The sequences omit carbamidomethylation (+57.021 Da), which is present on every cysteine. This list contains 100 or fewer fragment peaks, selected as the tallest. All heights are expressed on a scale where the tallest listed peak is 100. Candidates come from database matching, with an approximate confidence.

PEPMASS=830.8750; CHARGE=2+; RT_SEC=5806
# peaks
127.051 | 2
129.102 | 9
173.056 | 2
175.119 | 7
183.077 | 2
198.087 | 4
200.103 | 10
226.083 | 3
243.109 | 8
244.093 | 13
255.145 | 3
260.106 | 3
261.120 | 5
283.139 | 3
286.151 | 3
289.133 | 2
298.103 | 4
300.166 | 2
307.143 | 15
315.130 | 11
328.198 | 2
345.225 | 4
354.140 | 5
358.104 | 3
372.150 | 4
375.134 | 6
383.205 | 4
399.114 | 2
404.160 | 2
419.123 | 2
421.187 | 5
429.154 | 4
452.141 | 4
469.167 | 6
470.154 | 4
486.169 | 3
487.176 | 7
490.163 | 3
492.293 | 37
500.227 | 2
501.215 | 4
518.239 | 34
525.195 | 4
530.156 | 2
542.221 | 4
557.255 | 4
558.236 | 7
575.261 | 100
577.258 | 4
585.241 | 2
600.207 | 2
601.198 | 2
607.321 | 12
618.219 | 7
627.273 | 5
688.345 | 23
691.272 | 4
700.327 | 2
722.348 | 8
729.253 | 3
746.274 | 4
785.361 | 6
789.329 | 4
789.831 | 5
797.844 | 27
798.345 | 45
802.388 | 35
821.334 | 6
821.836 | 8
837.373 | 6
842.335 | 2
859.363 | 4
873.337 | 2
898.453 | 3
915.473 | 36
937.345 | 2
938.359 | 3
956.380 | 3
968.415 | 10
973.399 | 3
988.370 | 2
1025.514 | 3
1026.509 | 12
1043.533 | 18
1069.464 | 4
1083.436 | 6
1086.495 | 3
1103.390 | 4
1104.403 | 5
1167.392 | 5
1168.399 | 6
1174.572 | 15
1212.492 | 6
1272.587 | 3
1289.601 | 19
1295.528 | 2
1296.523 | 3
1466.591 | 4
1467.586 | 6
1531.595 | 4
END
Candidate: GDAQDMQLNIGPNCK, very high
Mods: only the fixed ones | Precursor error: +0.6 ppm | Intensity explained: 58% | Order taken from the database: G1-D2, C14-K15
Peak assignments:
575.261  y(5)
915.473  y(8)
802.388  y(7)
518.239  y(4)
688.345  y(6)
1289.601  y(11)
1043.533  y(9)
1174.572  y(10)
307.143  y(2)
244.093  b(3)
1026.509  y(9)-NH3
315.130  internal DAQ
200.103  internal AQ
129.102  y(1)-H2O
558.236  y(5)-NH3
487.176  b(5)
618.219  b(6)
469.167  b(5)-H2O
375.134  internal QDM
785.361  y(7)-NH3
421.187  y(3)
354.140  b(4)-H2O
429.154  internal GPNC
859.363  b(8)
501.215  y(4)-NH3
746.274  b(7)
372.150  b(4)
470.154  b(5)-NH3
1069.464  b(10)-NH3
973.399  b(9)
226.083  b(3)-H2O
1086.495  b(10)
729.253  b(7)-NH3
956.380  b(9)-NH3
260.106  internal MQ
898.453  y(8)-NH3
404.160  y(3)-NH3
173.056  b(2)
600.207  b(6)-H2O
601.198  b(6)-NH3
289.133  y(2)-H2O
842.335  b(8)-NH3
500.227  y(4)-H2O
700.327  y(12)-H2O(2+)
Probably co-isolated: KGNM[Oxidation]EDMDDDFGLR/2 at m/z 829.84, with y(1) 175.119, b(3) 300.166, y(3) 345.225, y(4) 492.293, y(5) 607.321, b(6) 691.272, y(6) 722.348, y(7) 837.373, b(8) 937.345, y(8) 968.415, y(9) 1083.436, b(10) 1167.392, y(10) 1212.492

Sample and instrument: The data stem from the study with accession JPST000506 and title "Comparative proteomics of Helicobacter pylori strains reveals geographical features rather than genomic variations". Sample details: organism: Helicobacter pylori. Digestion: trypsin.